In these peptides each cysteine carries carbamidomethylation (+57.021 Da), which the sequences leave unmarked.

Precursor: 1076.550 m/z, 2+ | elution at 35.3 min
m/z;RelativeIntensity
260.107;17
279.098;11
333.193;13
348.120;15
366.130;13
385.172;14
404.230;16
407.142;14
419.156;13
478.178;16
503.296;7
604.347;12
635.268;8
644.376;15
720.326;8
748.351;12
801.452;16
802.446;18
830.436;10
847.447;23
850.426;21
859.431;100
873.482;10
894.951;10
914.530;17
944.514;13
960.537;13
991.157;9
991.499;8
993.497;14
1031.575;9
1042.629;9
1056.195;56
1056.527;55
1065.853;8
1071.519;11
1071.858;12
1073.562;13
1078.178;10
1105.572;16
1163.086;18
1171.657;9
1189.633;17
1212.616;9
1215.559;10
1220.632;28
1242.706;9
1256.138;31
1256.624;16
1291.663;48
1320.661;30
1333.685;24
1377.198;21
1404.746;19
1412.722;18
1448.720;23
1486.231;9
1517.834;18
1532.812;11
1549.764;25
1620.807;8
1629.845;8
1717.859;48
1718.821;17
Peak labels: 635.268 = b(6); 644.376 = y(6); 748.351 = b(7); 802.446 = y(8); 873.482 = y(9); 944.514 = y(10); 1056.527 = y(11)-NH3; 1073.562 = y(11); 1220.632 = y(12); 1291.663 = y(13); 1404.746 = y(14); 1517.834 = y(15)
Ranked matches:
* YEDGGILIAFEAAGTPTTGLR: 0.90
Modified residues: none
Matched intensity: 22%
Cleavages seen: 9 of 20
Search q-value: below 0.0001
Protein: Nucleoside triphosphate pyrophosphohydrolase (MXAN_4741, Q1D370)
Protein positions: 325-345
Taxon: Myxococcus xanthus
Precursor neutral mass: 2151.085 Da
Likely also present: YDSAPATDGSGTALGWTVAWK (2+, m/z 1077.51): 279.098 = b(2); 333.193 = y(2); 366.130 = b(3); 404.230 = y(3); 503.296 = y(4); 604.347 = y(5); 847.447 = y(7); 960.537 = y(8); 1031.575 = y(9); 1189.633 = y(11); 1333.685 = y(13); 1448.720 = y(14); 1549.764 = y(15); 1620.807 = y(16); 1717.859 = y(17)

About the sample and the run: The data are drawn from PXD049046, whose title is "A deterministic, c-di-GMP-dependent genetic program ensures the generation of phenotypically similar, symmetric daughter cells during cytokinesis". The origin of the sample is Myxococcus xanthus. Protease used: trypsin. Instrument used: Orbitrap Exploris 480. Fragmentation used: HCD.